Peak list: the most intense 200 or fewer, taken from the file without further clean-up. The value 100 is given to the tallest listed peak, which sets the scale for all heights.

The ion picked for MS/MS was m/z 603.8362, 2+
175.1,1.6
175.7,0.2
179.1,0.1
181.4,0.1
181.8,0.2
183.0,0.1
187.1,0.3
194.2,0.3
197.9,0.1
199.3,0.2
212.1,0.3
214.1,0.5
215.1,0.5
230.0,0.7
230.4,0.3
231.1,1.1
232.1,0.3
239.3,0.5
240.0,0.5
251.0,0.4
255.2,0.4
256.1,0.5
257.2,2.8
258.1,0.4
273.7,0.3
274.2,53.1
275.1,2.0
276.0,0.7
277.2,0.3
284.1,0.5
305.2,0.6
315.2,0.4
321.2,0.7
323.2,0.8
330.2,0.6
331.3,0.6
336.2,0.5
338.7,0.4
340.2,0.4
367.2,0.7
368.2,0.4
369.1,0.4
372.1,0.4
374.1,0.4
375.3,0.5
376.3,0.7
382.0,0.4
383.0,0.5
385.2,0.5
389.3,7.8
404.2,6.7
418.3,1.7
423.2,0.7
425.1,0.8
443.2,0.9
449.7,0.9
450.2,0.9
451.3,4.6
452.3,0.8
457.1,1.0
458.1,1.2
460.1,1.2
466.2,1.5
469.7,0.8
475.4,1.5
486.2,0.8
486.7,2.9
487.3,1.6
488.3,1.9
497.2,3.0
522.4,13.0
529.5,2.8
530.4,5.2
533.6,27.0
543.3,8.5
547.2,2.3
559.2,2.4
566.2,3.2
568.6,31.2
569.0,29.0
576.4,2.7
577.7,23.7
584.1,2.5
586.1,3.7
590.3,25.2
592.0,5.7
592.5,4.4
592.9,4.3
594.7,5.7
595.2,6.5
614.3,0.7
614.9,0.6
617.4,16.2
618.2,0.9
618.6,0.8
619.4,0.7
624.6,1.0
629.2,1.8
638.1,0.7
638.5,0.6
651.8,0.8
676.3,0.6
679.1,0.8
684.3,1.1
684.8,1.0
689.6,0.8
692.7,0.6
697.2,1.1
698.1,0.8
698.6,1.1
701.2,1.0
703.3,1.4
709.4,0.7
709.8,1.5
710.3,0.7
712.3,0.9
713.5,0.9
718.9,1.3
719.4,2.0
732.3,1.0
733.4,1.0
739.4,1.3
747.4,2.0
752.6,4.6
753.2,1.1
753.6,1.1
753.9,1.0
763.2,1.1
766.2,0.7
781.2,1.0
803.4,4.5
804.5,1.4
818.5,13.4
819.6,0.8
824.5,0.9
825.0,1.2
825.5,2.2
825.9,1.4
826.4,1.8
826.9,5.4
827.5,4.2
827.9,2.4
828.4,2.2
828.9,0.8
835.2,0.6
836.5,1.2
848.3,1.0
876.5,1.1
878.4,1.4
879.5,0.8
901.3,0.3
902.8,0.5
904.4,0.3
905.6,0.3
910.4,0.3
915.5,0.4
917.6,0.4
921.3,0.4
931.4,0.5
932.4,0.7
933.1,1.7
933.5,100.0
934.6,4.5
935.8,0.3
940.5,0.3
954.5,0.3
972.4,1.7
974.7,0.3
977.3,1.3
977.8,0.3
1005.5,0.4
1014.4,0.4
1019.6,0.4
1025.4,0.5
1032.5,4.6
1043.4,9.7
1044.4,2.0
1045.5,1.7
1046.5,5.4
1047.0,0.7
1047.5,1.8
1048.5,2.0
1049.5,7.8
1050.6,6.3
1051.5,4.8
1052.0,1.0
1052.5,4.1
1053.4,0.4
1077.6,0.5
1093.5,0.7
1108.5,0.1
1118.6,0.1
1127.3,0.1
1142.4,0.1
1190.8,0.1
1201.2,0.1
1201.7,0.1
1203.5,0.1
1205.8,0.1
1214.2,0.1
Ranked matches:
- [TMTpro]-VADLDDVR | high, 99%
Formula: C45[13C]7H88N12[15N]2O18
Monoisotopic mass: 1205.6577 Da
Bond coverage: 5 of 7
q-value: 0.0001
Neutral mass: 1205.658 Da
Order taken from the database: A2-D3, L4-D5
Interpreted peaks: 257.2 y2-NH3; 274.2 y2; 389.3 y3; 404.2 b1; 590.3 b3; 617.4 y5; 618.2 y5 isotope; 803.4 y7; 804.5 y7 isotope; 818.5 b5; 819.6 b5 isotope; 933.5 b6; 934.6 b6 isotope; 1032.5 b7

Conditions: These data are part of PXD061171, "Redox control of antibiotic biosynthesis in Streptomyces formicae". Species of origin: Streptomyces formicae. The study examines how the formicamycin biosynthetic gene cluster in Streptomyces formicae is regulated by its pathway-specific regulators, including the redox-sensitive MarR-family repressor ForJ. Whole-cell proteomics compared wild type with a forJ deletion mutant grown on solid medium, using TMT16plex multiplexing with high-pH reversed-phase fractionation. Sample details: material: whole-cell biomass; medium: SFM agar; time: 5 days growth. The enzyme used for digestion was trypsin. Mass spectrometer: Orbitrap Eclipse. Fragmentation method: CID. Low-resolution MS/MS; allow 0.5 m/z on fragment masses.